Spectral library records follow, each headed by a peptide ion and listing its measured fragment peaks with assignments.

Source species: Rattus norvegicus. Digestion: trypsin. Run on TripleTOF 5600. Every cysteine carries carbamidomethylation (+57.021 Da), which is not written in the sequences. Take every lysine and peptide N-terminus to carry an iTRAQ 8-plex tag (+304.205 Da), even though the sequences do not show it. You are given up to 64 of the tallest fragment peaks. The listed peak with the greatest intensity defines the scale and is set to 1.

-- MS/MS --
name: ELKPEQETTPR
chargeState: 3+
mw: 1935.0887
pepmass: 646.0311
|m/z|I(rel)|Annotation|
|-----|-----|-----|
|139.0865|0.079||
|141.0969|0.148||
|143.1038|0.201||
|145.0981|0.117||
|145.1105|0.170||
|147.1087|0.207||
|159.1048|0.085||
|163.1095|0.138||
|175.1184|0.182|y1|
|199.1098|0.175||
|201.1808|1.000||
|201.1924|0.289||
|203.1838|0.440||
|205.1917|0.233||
|219.1848|0.143||
|219.1985|0.233||
|221.1932|0.112||
|227.1037|0.191||
|240.0963|0.085||
|255.1471|0.453|y2-NH3|
|258.1079|0.128||
|272.1708|0.307|y2|
|305.2137|0.159|tag ion|
|355.1584|0.212|internal-PEQ|
|388.2436|0.085||
|388.2848|0.081||
|406.2625|0.100|a1|
|434.2469|0.811|b1|
|434.2685|0.338||
|451.3147|0.127||
|461.3003|0.084||
|474.2640|0.254|y4|
|476.3262|0.101||
|490.3136|0.212|b3^2+|
|501.3287|0.116||
|519.3326|0.116||
|547.3365|0.249|b2|
|547.3555|0.101||
|564.3627|0.130||
|603.3196|0.098||
|640.3582|0.127|p-NH3^3+|
|695.3770|0.092|y9^2+|
|731.3472|0.085||
|731.3675|0.144|y6|
|761.4335|0.095||
|807.4406|0.079||
|816.4243|0.111||
|816.4516|0.270||
|823.4219|0.085||
|842.3730|0.090||
|859.4246|0.100||
|887.5121|0.081||
|888.4755|0.095||
|913.4264|0.090||
|957.4141|0.144||
|957.4565|0.666|y8|
|957.4832|0.273||
|985.5212|0.090||
|986.4816|0.106||
|986.5433|0.127||
|1198.6226|0.107||
|1290.7272|0.197||
|1327.6722|0.111||
|1413.6912|0.090||
ID confidence: 0.99

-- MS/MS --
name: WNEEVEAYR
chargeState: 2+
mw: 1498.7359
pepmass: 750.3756
|m/z|I(rel)|Annotation|
|-----|-----|-----|
|130.0645|0.237||
|136.0708|0.391||
|136.0786|0.473|imm. Y|
|141.0936|0.265||
|143.0985|0.395||
|145.1072|0.393||
|147.1104|0.313||
|158.0941|0.288|y1-NH3|
|159.0866|0.219||
|159.1026|0.244||
|175.1203|0.865|y1|
|187.0906|0.237||
|201.1777|0.968||
|201.1909|0.445||
|203.1858|0.472||
|205.1891|0.291||
|207.1111|0.445||
|219.1914|0.262||
|226.0825|0.235||
|227.1014|0.295||
|229.1150|0.610||
|241.0939|0.219||
|244.0891|0.365||
|245.1042|0.244||
|259.0874|0.251||
|284.1024|0.468||
|301.1270|0.324||
|304.2268|0.289||
|305.2151|0.238|tag ion|
|321.1558|0.393|y2-NH3|
|340.1501|0.271|internal-EEV-H2O|
|356.1045|0.263||
|358.1639|0.427|internal-EEV|
|373.1344|0.602|internal-NEE|
|387.1507|0.262||
|388.2437|0.342||
|392.1860|0.225|y3-NH3|
|409.2013|0.313||
|409.2151|0.683|y3|
|409.2366|0.288||
|413.1427|0.237||
|430.1861|0.288||
|451.3122|0.315||
|463.3032|0.238|a1|
|491.2972|0.233|b1|
|514.1907|0.237||
|538.2495|0.224||
|542.1701|0.235||
|605.3333|0.447|b2|
|637.2979|0.314||
|637.3326|0.891|y5|
|734.3885|0.288|b3|
|766.3657|0.340|y6|
|766.3972|0.288||
|863.4379|0.288||
|895.3977|0.265|y7|
|1009.4592|0.550|y8|
|1009.4901|0.286||
|1091.5066|0.221||
|1195.4980|1.000||
|1195.5386|0.949||
|1195.5800|0.840||
|1355.6121|0.289||
|1357.6555|0.296||
ID confidence: 0.99

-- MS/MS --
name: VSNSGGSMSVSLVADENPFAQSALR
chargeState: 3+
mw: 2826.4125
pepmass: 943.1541
|m/z|I(rel)|Annotation|
|-----|-----|-----|
|141.0968|0.240||
|159.0996|0.300||
|201.1809|0.476||
|226.1149|0.316||
|245.1400|0.236||
|256.1279|0.300||
|257.0928|0.848||
|259.0980|0.312||
|271.1038|0.236||
|284.1694|0.256||
|316.1614|0.533||
|323.1414|0.256||
|326.1402|0.197||
|376.2587|0.272||
|387.1654|0.360||
|404.2740|0.772|b1|
|429.2327|0.236||
|433.2690|0.256||
|444.2056|0.240||
|446.2656|0.428|y4|
|491.3131|0.256|b2|
|514.2657|0.196||
|538.2421|0.241||
|543.2880|0.256||
|547.3466|0.180||
|556.2697|0.212||
|574.3174|0.300||
|605.3481|0.356|b3|
|629.3270|0.180||
|645.3652|0.356|y6|
|657.3192|0.180||
|708.3613|0.316||
|713.3470|0.361||
|715.4194|0.180||
|732.3710|0.196|b5-NH3|
|792.4288|0.432|y7|
|806.4139|0.432||
|806.4500|0.300||
|846.4373|0.657||
|863.4475|0.196||
|875.4471|0.772|b7-H2O|
|889.4484|0.352||
|889.4995|1.000|y8|
|893.4136|0.196||
|893.4795|0.533|b7|
|959.5429|0.196||
|1003.5669|0.360||
|1024.4779|0.548||
|1093.4816|0.253||
|1093.5408|0.432|b9-H2O|
|1111.5338|0.436|b9|
|1132.5736|0.316|y10|
|1279.5994|0.300||
|1318.6401|0.480|y12|
|1319.6821|0.120||
|1417.7109|0.301|y13|
|1427.5994|0.120||
ID confidence: 0.99

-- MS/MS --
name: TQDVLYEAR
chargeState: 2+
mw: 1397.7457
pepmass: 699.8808
|m/z|I(rel)|Annotation|
|-----|-----|-----|
|110.0741|0.451||
|141.0993|0.447||
|145.1056|0.451||
|158.0948|0.394|y1-NH3|
|175.1201|0.508|y1|
|201.1862|0.727||
|203.1877|0.392||
|219.1939|0.519||
|229.1333|0.333|y2-NH3|
|246.1571|1.000|y2|
|249.1591|0.394||
|266.0796|0.447||
|277.1649|0.300||
|305.2129|0.300|tag ion|
|333.1672|0.337||
|345.1422|0.447||
|378.2088|0.187||
|379.1739|0.394||
|384.2204|0.227||
|388.2481|0.280||
|420.2576|0.479||
|423.1949|0.243||
|431.1605|0.224||
|451.3188|0.394||
|534.3282|0.170|b2|
|554.3267|0.170||
|649.3410|0.972|b3|
|651.3491|0.224|y5|
|730.3965|0.228|b4-H2O|
|748.4075|0.227|b4|
|750.4127|0.615|y6|
|751.3895|0.186||
|835.4721|0.130||
|861.4828|0.284|b5|
|865.4388|0.280|y7|
|975.5119|0.129||
|993.4742|0.224||
|1024.5353|0.227||
|1094.5127|0.670||
|1094.5564|0.943||
|1094.6736|0.356||
|1121.5474|0.114||
|1153.6635|0.172||
|1173.6466|0.114||
|1234.5966|0.114||
|1254.6429|0.170||
|1380.7285|0.284||
ID confidence: 0.99

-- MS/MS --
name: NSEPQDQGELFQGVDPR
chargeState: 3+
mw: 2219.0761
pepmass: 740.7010
|m/z|I(rel)|Annotation|
|-----|-----|-----|
|110.0749|0.039||
|129.1055|0.039||
|145.1060|0.055||
|147.1111|0.034||
|175.1226|0.115||
|176.1234|0.034||
|198.1224|0.044||
|201.1811|0.127||
|217.0881|0.034||
|219.1942|0.099||
|221.1997|0.039||
|226.1272|0.072||
|227.0830|0.033||
|244.0949|0.039|internal-QD|
|254.1628|0.067|y2-H2O|
|255.1422|0.057|y2-NH3|
|255.1574|0.056||
|259.0984|0.035||
|272.1717|1.000|y2|
|276.1341|0.061|internal-FQ|
|305.2141|0.058|tag ion|
|312.1693|0.031||
|315.1531|0.035||
|323.2170|0.026||
|341.1484|0.110|internal-PQD|
|342.1754|0.024||
|374.2346|0.039||
|382.1644|0.023||
|391.2785|0.028||
|400.1801|0.054||
|404.2730|0.028||
|414.2001|0.023||
|419.2579|0.144|b1|
|420.2344|0.039||
|425.2217|0.023||
|429.1867|0.033||
|451.3104|0.052||
|452.1868|0.023||
|469.2060|0.024|internal-PQDQ|
|488.2637|0.066||
|488.2902|0.028||
|502.2110|0.023||
|506.2622|0.063||
|506.2965|0.066|b2|
|526.2284|0.028|internal-PQDQG|
|543.2954|0.055|y5|
|607.3368|0.090|a3|
|617.3188|0.072|b3-H2O|
|635.3132|0.238||
|635.3404|0.083|b3|
|635.3640|0.049||
|648.4144|0.024||
|653.3499|0.034||
|655.2812|0.034||
|671.3362|0.028|y6|
|724.4146|0.029||
|818.3888|0.058||
|818.4470|0.028||
|831.4513|0.028||
|860.4673|0.024||
|931.4830|0.073|y8|
|975.4749|0.039|b6|
|1103.5201|0.027|b7|
|1160.5391|0.024|b8|
ID confidence: 0.99